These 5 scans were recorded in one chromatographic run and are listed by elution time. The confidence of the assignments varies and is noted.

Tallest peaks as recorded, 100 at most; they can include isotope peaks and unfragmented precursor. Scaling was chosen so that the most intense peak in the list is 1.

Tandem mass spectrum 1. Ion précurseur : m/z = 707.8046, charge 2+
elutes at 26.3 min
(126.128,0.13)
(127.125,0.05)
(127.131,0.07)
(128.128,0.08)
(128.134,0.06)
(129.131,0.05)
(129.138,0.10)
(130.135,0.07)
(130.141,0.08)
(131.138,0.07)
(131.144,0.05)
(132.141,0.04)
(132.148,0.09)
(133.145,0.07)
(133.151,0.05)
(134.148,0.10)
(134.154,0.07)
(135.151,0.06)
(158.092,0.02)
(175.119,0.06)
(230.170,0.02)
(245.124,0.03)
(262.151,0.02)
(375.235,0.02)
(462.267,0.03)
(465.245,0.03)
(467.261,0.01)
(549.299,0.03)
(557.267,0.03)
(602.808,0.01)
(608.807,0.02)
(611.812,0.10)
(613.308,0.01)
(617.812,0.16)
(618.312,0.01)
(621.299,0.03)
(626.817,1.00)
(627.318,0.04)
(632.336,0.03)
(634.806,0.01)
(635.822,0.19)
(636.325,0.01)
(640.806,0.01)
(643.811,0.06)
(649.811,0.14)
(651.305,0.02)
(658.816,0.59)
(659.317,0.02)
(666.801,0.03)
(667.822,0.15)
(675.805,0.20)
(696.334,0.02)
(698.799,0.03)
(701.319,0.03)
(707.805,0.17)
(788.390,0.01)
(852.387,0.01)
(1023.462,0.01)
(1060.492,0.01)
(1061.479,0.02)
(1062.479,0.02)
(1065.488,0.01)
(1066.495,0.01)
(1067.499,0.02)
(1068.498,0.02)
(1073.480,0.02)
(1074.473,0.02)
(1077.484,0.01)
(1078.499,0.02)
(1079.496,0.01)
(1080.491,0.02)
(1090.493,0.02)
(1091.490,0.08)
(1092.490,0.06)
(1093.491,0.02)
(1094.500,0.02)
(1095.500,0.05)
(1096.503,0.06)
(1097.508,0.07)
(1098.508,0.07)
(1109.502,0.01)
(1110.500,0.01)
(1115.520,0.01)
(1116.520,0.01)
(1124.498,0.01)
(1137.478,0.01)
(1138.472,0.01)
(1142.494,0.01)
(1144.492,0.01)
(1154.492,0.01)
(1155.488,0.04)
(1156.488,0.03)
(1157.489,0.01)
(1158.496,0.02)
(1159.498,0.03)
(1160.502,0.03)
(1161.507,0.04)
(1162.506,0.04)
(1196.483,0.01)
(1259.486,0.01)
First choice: [TMTpro]-C[Carbamidomethyl]S[Phospho]SM[Oxidation]SSLSR
Conf.: tentative, 50%
Not ruled out: [TMTpro]-C[Carbamidomethyl]SS[Phospho]M[Oxidation]SSLSR (tentative, 45%)
The doubt is over which residue is modified.
Fragment matches under the best match: 126.128: tag reporter | 127.125: tag reporter | 127.131: tag reporter | 128.128: tag reporter | 128.134: tag reporter | 129.131: tag reporter | 129.138: tag reporter | 130.135: tag reporter | 130.141: tag reporter | 131.138: tag reporter | 131.144: tag reporter | 132.141: tag reporter | 132.148: tag reporter | 133.145: tag reporter | 133.151: tag reporter | 134.148: tag reporter | 134.154: tag reporter | 135.151: tag reporter | 158.092: y(1)-NH3 | 175.119: y(1) | 245.124: y(2)-NH3 | 262.151: y(2) | 375.235: y(3) | 462.267: y(4) | 465.245: b(1) | 549.299: y(5) | 621.299: b(3)-H3PO4 | 632.336: y(6)-CH4SO | 658.816: precursor-H3PO4 2+ | 659.317: precursor-H3PO4 2+ iso1 | 675.805: precursor-CH4SO 2+ | 696.334: y(6) | 698.799: precursor-H2O 2+ | 707.805: precursor 2+ | 852.387: y(8)-H3PO4

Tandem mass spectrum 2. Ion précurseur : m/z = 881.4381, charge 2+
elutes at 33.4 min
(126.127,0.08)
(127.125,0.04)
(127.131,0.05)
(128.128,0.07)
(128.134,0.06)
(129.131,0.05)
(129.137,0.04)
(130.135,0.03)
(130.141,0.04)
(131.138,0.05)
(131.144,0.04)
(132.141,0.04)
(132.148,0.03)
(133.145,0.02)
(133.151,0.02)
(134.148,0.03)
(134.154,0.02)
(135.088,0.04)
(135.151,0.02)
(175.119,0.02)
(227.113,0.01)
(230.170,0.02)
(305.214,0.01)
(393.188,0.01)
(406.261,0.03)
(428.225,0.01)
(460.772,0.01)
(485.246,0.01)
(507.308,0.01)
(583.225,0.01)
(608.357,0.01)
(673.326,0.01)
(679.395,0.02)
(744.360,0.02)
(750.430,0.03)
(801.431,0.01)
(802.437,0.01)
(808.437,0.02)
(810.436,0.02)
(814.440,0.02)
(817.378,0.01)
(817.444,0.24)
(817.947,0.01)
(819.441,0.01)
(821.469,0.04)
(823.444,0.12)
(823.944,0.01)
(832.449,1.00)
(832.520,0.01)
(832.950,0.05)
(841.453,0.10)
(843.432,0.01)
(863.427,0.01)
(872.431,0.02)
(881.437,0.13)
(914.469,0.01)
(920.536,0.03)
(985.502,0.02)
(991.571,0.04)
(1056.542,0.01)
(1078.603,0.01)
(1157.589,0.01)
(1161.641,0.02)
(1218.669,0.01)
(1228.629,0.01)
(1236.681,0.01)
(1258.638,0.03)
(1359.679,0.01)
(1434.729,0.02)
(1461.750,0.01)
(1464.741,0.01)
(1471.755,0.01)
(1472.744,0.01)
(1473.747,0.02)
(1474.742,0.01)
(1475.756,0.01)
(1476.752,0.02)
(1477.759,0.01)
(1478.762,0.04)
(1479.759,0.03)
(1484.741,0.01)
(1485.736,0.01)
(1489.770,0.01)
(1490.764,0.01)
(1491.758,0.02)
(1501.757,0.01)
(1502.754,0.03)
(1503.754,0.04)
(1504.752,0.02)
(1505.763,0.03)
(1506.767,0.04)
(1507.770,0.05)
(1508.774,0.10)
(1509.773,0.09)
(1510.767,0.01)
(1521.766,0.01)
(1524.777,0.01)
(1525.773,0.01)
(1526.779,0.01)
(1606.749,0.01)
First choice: [TMTpro]-TTTAAAVASTGPS[Phospho]SR
Conf.: tentative, 50%
Not ruled out: [TMTpro]-TTTAAAVASTGPSS[Phospho]R (tentative, 45%)
The doubt is over which residue is modified.
Fragment matches under the best match: 126.127: tag reporter | 127.125: tag reporter | 127.131: tag reporter | 128.128: tag reporter | 128.134: tag reporter | 129.131: tag reporter | 129.137: tag reporter | 130.135: tag reporter | 130.141: tag reporter | 131.138: tag reporter | 131.144: tag reporter | 132.141: tag reporter | 132.148: tag reporter | 133.145: tag reporter | 133.151: tag reporter | 134.148: tag reporter | 134.154: tag reporter | 135.151: tag reporter | 175.119: y(1) | 305.214: tag ion | 406.261: b(1) | 428.225: y(4)-H3PO4 | 485.246: y(5)-H3PO4 | 507.308: b(2) | 583.225: y(5) | 608.357: b(3) | 673.326: y(7)-H3PO4 | 679.395: b(4) | 744.360: y(8)-H3PO4 | 750.430: b(5) | 821.469: b(6) | 832.449: precursor-H3PO4 2+ | 832.950: precursor-H3PO4 2+ iso1 | 843.432: y(9)-H3PO4 | 872.431: precursor-H2O 2+ | 881.437: precursor 2+ | 914.469: y(10)-H3PO4 | 920.536: b(7) | 985.502: y(11)-H3PO4 | 991.571: b(8) | 1056.542: y(12)-H3PO4 | 1078.603: b(9) | 1157.589: y(13)-H3PO4 | 1161.641: b(10)-H2O | 1218.669: b(11)-H2O | 1236.681: b(11) | 1258.638: y(14)-H3PO4 | 1489.770: b(14)-H3PO4 | 1490.764: b(14)-H3PO4 iso1 | 1491.758: b(14)-H3PO4 iso2

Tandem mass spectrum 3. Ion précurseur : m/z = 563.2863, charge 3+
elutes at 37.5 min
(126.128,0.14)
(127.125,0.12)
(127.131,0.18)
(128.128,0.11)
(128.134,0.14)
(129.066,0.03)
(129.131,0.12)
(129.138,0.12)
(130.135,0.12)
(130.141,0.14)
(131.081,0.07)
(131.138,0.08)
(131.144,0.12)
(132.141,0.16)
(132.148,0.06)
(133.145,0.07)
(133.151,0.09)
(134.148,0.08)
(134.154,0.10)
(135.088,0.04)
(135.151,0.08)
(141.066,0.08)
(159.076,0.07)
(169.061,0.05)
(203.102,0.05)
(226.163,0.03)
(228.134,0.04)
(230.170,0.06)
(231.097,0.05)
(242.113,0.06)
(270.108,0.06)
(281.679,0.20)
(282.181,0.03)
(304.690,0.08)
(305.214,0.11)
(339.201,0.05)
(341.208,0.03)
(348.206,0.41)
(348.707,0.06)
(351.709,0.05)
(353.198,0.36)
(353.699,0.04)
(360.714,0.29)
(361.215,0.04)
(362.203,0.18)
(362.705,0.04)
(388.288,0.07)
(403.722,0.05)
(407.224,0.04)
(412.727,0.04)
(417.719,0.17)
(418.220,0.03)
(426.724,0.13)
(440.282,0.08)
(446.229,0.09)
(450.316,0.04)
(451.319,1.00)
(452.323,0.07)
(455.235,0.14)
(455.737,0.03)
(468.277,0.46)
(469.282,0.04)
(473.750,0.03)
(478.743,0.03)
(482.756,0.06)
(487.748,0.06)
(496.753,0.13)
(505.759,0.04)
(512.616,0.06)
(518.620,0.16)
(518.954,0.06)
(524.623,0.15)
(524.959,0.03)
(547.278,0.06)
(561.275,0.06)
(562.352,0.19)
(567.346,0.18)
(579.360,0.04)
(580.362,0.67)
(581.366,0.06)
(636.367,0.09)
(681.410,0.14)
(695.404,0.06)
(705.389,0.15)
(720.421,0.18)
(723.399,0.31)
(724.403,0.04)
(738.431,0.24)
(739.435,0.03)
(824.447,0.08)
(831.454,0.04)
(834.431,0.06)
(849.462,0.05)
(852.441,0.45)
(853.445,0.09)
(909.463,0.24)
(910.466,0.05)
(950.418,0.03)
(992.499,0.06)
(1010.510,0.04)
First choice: [TMTpro]-YVSS[Phospho]EGTEK[TMTpro]
Conf.: fairly confident, 90%
Not ruled out: [TMTpro]-YVS[Phospho]SEGTEK[TMTpro] (doubtful, 10%)
The doubt is over which residue is modified.
Modifications: a TMTpro tag on the N-terminus, phosphorylation on S4 and a TMTpro tag on K9
Calculated monoisotopic mass: 1686.8363 Da
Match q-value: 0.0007
Order not shown by the fragments: S3-E5
Fragment matches under the best match: 126.128: tag reporter | 127.125: tag reporter | 127.131: tag reporter | 128.128: tag reporter | 128.134: tag reporter | 129.131: tag reporter | 129.138: tag reporter | 130.135: tag reporter | 130.141: tag reporter | 131.081: GT-CO internal | 131.138: tag reporter | 131.144: tag reporter | 132.141: tag reporter | 132.148: tag reporter | 133.145: tag reporter | 133.151: tag reporter | 134.148: tag reporter | 134.154: tag reporter | 135.151: tag reporter | 141.066: GT-H2O internal | 159.076: GT internal | 203.102: TE-CO internal | 226.163: y(1) 2+ | 231.097: TE internal | 281.679: y(2)-H2O 2+ | 282.181: y(2)-H2O 2+ iso1 | 305.214: tag ion | 341.208: y(3) 2+ | 360.714: y(4)-H2O 2+ | 361.215: y(4)-H2O 2+ iso1 | 440.282: a(1) | 451.319: y(1) | 452.323: y(1) iso1 | 468.277: b(1) | 469.282: b(1) iso1 | 562.352: y(2)-H2O | 567.346: b(2) | 580.362: y(2) | 581.366: y(2) iso1 | 636.367: b(3)-H2O | 681.410: y(3) | 720.421: y(4)-H2O | 723.399: b(4)-H3PO4 | 724.403: b(4)-H3PO4 iso1 | 738.431: y(4) | 739.435: y(4) iso1 | 849.462: y(5)-H2O | 852.441: b(5)-H3PO4 | 853.445: b(5)-H3PO4 iso1 | 909.463: b(6)-H3PO4 | 910.466: b(6)-H3PO4 iso1 | 950.418: b(5) | 1010.510: b(7)-H3PO4

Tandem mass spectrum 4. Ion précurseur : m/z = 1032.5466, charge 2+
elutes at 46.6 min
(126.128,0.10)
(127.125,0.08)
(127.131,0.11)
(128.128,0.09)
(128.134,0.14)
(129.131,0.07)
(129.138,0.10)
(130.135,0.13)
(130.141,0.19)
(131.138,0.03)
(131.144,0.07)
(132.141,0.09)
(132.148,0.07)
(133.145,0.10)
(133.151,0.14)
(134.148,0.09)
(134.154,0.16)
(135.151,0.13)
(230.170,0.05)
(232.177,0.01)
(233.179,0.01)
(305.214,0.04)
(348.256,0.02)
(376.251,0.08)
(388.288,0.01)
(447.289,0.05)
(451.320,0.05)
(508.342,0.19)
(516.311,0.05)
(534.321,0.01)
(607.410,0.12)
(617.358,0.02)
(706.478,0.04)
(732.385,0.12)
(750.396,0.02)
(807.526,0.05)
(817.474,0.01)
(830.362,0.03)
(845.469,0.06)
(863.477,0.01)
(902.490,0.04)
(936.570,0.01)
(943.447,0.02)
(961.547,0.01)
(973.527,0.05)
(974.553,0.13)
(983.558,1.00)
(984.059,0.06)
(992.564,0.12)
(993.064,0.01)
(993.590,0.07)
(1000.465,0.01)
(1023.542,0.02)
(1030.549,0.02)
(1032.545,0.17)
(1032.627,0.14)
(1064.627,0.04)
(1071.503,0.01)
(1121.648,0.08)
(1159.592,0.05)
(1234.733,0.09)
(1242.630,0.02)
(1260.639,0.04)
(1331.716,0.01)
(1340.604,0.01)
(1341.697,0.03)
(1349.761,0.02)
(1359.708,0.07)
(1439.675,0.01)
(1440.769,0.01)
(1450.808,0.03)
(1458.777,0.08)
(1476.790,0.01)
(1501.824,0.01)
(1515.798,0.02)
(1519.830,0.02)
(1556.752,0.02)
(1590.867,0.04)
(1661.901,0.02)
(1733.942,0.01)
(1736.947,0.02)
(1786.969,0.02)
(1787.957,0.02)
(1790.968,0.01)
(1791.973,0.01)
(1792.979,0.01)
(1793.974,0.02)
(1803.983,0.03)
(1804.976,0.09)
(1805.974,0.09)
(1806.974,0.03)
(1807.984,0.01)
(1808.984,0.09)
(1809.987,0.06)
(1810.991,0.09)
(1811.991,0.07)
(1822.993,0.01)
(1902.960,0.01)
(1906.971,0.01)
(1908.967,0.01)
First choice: [TMTpro]-AAS[Phospho]TDLGAGETVVGK[TMTpro]
Conf.: leaning, 80%
Not ruled out: [TMTpro]-AAST[Phospho]DLGAGETVVGK[TMTpro] (doubtful, 20%)
The doubt is over which residue is modified.
Fragment matches under the best match: 126.128: tag reporter | 127.125: tag reporter | 127.131: tag reporter | 128.128: tag reporter | 128.134: tag reporter | 129.131: tag reporter | 129.138: tag reporter | 130.135: tag reporter | 130.141: tag reporter | 131.138: tag reporter | 131.144: tag reporter | 132.141: tag reporter | 132.148: tag reporter | 133.145: tag reporter | 133.151: tag reporter | 134.148: tag reporter | 134.154: tag reporter | 135.151: tag reporter | 305.214: tag ion | 348.256: a(1) | 376.251: b(1) | 447.289: b(2) | 451.320: y(1) | 508.342: y(2) | 516.311: b(3)-H3PO4 | 607.410: y(3) | 617.358: b(4)-H3PO4 | 706.478: y(4) | 732.385: b(5)-H3PO4 | 807.526: y(5) | 830.362: b(5) | 845.469: b(6)-H3PO4 | 902.490: b(7)-H3PO4 | 936.570: y(6) | 943.447: b(6) | 973.527: b(8)-H3PO4 | 983.558: precursor-H3PO4 2+ | 984.059: precursor-H3PO4 2+ iso1 | 993.590: y(7) | 1000.465: b(7) | 1023.542: precursor-H2O 2+ | 1030.549: b(9)-H3PO4 | 1032.545: precursor 2+ | 1064.627: y(8) | 1071.503: b(8) | 1121.648: y(9) | 1159.592: b(10)-H3PO4 | 1234.733: y(10) | 1260.639: b(11)-H3PO4 | 1340.604: b(11)-H2O | 1349.761: y(11) | 1359.708: b(12)-H3PO4 | 1439.675: b(12)-H2O | 1450.808: y(12) | 1458.777: b(13)-H3PO4 | 1515.798: b(14)-H3PO4 | 1519.830: y(13)-H3PO4 | 1556.752: b(13) | 1590.867: y(14)-H3PO4

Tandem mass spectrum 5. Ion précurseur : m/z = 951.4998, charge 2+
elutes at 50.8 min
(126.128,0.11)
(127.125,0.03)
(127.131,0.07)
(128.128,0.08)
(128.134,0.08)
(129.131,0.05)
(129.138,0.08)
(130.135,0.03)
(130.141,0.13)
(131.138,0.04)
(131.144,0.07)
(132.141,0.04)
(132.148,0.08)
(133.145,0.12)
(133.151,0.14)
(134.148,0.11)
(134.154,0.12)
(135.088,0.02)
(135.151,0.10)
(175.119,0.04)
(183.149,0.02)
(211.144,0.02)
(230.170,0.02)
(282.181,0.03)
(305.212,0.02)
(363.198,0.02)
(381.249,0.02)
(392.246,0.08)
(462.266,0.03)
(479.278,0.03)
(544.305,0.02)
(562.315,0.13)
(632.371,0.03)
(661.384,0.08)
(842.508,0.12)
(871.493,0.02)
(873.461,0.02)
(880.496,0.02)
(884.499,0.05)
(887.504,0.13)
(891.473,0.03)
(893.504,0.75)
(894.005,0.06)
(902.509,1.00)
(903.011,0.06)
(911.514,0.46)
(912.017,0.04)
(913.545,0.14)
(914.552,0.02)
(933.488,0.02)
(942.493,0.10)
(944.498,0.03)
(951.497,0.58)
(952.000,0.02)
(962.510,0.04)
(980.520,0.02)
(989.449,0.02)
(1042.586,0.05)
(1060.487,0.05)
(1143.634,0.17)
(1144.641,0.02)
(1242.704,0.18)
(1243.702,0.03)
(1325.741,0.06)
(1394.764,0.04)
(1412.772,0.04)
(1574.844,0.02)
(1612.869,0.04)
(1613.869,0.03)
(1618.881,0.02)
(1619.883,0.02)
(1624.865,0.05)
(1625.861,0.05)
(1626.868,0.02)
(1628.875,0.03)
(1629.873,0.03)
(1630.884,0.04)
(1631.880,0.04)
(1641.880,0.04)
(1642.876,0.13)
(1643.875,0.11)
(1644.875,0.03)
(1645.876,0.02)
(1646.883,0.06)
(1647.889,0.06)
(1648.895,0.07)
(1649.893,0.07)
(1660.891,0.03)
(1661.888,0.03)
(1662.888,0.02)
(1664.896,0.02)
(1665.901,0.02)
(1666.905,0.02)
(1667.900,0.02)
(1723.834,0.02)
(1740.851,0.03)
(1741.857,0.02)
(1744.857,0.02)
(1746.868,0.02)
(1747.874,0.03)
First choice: [TMTpro]-SST[Phospho]VTEAPIAVVTSR
Conf.: confident, 98%
Not ruled out: nothing close
Modifications: a TMTpro tag on the N-terminus and phosphorylation on T3
Calculated monoisotopic mass: 1900.9832 Da
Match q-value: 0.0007
Order not shown by the fragments: P8-I9, A10-V11, T13-S14
Fragment matches: 126.128: tag reporter | 127.125: tag reporter | 127.131: tag reporter | 128.128: tag reporter | 128.134: tag reporter | 129.131: tag reporter | 129.138: tag reporter | 130.135: tag reporter | 130.141: tag reporter | 131.138: tag reporter | 131.144: tag reporter | 132.141: tag reporter | 132.148: tag reporter | 133.145: tag reporter | 133.151: tag reporter | 134.148: tag reporter | 134.154: tag reporter | 135.151: tag reporter | 175.119: y(1) | 183.149: PI-CO internal | 211.144: PI internal | 282.181: API internal | 305.212: tag ion | 363.198: y(3) | 381.249: PIAV internal | 392.246: b(1) | 462.266: y(4) | 479.278: b(2) | 544.305: y(5)-NH3 | 562.315: b(3)-H3PO4 | 632.371: y(6) | 661.384: b(4)-H3PO4 | 842.508: y(8) | 891.473: b(6)-H3PO4 | 902.509: precursor-H3PO4 2+ | 903.011: precursor-H3PO4 2+ iso1 | 913.545: y(9) | 914.552: y(9) iso1 | 942.493: precursor-H2O 2+ | 951.497: precursor 2+ | 952.000: precursor 2+ iso1 | 962.510: b(7)-H3PO4 | 989.449: b(6) | 1042.586: y(10) | 1060.487: b(7) | 1143.634: y(11) | 1144.641: y(11) iso1 | 1242.704: y(12) | 1243.702: y(12) iso1 | 1325.741: y(13)-H3PO4 | 1412.772: y(14)-H3PO4

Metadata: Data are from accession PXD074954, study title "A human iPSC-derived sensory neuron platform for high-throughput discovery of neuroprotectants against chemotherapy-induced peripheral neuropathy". In terms of species, the sample is from Homo sapiens. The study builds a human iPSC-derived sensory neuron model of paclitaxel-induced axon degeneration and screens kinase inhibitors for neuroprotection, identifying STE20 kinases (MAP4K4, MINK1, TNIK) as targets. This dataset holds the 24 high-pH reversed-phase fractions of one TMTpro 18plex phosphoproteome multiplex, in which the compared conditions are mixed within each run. Conditions of this sample: run type: fraction series; extract: Fe-NTA phosphopeptide enrichment; fraction: 14. Proteolysis: trypsin. The peptide ions were fragmented by HCD; the mass spectrometer was Orbitrap Ascend.